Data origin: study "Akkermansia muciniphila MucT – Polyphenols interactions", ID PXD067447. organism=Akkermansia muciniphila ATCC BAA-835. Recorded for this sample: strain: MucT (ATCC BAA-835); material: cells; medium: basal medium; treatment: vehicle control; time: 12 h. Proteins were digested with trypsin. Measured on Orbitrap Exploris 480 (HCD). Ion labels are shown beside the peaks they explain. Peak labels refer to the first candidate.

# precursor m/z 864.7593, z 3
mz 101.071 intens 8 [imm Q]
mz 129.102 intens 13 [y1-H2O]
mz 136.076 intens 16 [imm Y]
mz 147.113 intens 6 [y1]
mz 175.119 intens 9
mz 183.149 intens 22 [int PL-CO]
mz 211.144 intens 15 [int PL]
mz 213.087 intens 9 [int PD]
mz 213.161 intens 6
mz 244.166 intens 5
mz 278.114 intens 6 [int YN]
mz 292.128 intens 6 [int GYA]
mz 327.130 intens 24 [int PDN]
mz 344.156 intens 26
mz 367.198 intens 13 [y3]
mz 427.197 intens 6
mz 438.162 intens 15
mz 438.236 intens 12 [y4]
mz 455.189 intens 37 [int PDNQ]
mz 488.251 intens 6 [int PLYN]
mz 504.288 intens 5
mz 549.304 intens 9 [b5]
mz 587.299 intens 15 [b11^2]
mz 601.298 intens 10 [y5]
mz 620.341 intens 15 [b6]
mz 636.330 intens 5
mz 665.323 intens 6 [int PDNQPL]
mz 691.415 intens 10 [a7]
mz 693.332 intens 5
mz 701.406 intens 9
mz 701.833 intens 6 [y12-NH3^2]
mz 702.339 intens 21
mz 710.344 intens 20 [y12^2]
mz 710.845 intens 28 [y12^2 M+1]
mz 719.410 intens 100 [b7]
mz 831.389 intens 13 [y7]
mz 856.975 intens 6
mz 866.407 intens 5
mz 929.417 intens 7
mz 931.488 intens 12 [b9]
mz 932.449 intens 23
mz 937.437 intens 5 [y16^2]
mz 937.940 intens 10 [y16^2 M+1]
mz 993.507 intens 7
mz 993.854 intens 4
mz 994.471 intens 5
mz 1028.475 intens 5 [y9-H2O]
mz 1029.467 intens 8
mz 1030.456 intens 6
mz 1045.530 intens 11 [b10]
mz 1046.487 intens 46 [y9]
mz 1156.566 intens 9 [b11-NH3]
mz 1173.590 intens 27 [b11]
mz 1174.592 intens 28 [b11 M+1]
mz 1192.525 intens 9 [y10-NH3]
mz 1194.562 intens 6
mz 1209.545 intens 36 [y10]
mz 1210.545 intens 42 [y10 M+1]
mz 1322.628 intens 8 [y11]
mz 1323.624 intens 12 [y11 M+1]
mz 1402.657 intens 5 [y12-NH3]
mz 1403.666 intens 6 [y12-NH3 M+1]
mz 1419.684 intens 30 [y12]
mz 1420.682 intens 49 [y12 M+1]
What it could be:
1. KSIGYAVPDNQPLYNTETYAGYK	near certain, 99%
Theoretical neutral mass: 2591.2544 Da; Bonds covered: 14 of 22; Organism: Akkermansia muciniphila; Precursor neutral mass: 2591.256 Da